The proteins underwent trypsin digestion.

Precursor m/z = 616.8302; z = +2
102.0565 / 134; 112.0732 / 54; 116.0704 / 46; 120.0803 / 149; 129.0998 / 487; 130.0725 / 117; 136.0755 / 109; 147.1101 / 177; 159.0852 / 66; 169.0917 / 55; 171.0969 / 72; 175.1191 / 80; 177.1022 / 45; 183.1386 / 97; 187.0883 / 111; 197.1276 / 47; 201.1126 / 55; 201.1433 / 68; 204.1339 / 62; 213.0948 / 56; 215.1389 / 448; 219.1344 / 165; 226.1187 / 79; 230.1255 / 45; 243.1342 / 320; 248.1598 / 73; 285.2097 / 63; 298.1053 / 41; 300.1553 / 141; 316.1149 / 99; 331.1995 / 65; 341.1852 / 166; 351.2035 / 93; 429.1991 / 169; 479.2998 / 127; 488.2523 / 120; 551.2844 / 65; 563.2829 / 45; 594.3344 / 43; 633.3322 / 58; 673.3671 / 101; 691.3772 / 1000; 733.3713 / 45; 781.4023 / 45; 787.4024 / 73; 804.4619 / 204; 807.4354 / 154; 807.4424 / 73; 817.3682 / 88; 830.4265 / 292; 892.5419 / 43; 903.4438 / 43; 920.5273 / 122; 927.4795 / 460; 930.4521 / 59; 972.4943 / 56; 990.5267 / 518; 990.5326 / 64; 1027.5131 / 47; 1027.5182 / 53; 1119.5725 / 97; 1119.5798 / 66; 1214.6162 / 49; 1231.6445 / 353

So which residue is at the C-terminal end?
Lysine, written K.

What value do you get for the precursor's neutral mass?
A neutral mass of 1231.646 Da follows from (m/z − 1.00728) × 2.

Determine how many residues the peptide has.
The peptide is 11 residues long.

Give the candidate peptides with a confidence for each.
LEGEIPDKFGK
Confidence in the match: 0.99

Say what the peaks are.
102.0565 → E immonium
120.0803 → F immonium
204.1339 → y2
215.1389 → a2
243.1342 → b2
298.1053 → int(EGE-H2O)
300.1553 → b3
316.1149 → int(EGE)
341.1852 → int(PDK)
351.2035 → y3
429.1991 → b4
479.2998 → y4
488.2523 → int(PDKF)
551.2844 → y10-H2O++
673.3671 → y6-H2O
691.3772 → y6
804.4619 → y7
990.5267 → y9
1119.5725 → y10

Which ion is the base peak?
It is y6 at m/z 691.3772: the last 6 residues (PDKFGK), charge 1+.

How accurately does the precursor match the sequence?
The calculated m/z comes out at 616.8297, for an error of +0.8 ppm.